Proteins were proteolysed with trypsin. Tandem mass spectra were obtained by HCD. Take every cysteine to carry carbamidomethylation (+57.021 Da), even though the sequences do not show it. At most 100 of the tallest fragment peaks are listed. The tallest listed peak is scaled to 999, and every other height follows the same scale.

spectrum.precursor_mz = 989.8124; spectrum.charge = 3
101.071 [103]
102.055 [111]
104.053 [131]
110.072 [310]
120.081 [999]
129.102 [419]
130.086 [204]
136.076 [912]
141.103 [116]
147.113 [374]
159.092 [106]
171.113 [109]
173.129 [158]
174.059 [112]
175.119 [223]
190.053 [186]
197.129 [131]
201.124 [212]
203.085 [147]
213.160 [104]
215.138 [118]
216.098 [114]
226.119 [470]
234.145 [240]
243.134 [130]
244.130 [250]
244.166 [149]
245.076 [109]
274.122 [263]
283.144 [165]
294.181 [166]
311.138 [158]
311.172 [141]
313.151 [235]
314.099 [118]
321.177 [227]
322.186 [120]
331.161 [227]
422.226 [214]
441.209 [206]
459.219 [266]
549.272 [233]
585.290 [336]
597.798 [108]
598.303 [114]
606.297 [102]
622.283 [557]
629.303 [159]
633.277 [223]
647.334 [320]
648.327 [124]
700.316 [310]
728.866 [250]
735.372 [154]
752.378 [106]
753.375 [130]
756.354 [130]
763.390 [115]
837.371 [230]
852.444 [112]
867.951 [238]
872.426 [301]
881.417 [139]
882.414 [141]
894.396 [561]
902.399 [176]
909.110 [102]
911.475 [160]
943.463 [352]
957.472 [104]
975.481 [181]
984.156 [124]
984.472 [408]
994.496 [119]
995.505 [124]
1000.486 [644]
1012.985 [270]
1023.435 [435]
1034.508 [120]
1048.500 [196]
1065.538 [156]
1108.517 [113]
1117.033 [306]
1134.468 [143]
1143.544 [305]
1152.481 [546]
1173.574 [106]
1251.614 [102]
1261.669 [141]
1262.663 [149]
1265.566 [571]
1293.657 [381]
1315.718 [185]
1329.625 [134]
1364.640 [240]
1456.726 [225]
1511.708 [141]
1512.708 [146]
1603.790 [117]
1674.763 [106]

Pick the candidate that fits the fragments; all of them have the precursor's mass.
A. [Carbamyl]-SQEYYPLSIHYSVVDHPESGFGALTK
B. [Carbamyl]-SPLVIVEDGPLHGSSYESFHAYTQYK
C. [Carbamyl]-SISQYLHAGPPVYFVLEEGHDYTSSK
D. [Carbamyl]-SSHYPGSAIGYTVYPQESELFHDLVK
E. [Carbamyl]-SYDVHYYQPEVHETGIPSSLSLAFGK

The answer is [Carbamyl]-SISQYLHAGPPVYFVLEEGHDYTSSK, option C. Matched b and y ion counts: 5 for A, 2 for B, 35 for C, 4 for D and 1 for E.

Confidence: 0.99
What each peak is:
| m/z | ion |
|---|---|
| 120.08 | imm. F |
| 136.08 | imm. Y |
| 1000.49 | b9 |
| 1265.57 | y11 |
| 894.40 | y8 |
| 622.28 | b5 |
| 1152.48 | y10 |
| 226.12 | b2-H2O |
| 1023.44 | y9 |
| 129.10 | y1-H2O |
| 984.47 | y17++ |
| 1293.66 | b12 |
| 147.11 | y1 |
| 943.46 | b8 |
| 585.29 | y5 |
| 647.33 | b12++ |
| 110.07 | imm. H |
| 700.32 | y6 |
| 1117.03 | y20++ |
| 872.43 | b7 |
| 1012.99 | y18++ |
| 459.22 | b4 |
| 728.87 | b13++ |
| 244.13 | b2 |
| 1364.64 | y12 |
| 234.15 | y2 |
| 313.15 | b3-H2O |
| 549.27 | b10++ |
| 837.37 | y7 |
| 321.18 | y3 |
| 331.16 | b3 |
| 1456.73 | b13 |
| 422.23 | y4 |
| 201.12 | internal IS |
| 441.21 | b4-H2O |
| 130.09 | y1-NH3 |
| 1048.50 | y19++ |
| 294.18 | internal PPV |
| 283.14 | internal YF-CO |
| 173.13 | internal IS-CO |
| 311.14 | internal YF |
| 735.37 | b6 |
| 1512.71 | y13 isotope |
| 1134.47 | y10-H2O |
| 1511.71 | y13 |
| 197.13 | internal PV |
| 756.35 | y13++ |
| 243.13 | internal LE |
| 322.19 | internal LHA |
| 215.14 | internal LE-CO |
| 1603.79 | b14 |
| 598.30 | b11++ isotope |
| 216.10 | internal SQ |
| 1108.52 | y20-NH3++ |
| 102.06 | imm. E |
| 597.80 | b11++ |
| 1173.57 | y21++ |
| 1674.76 | y14 |
| 213.16 | internal VL |
| 101.07 | imm. Q |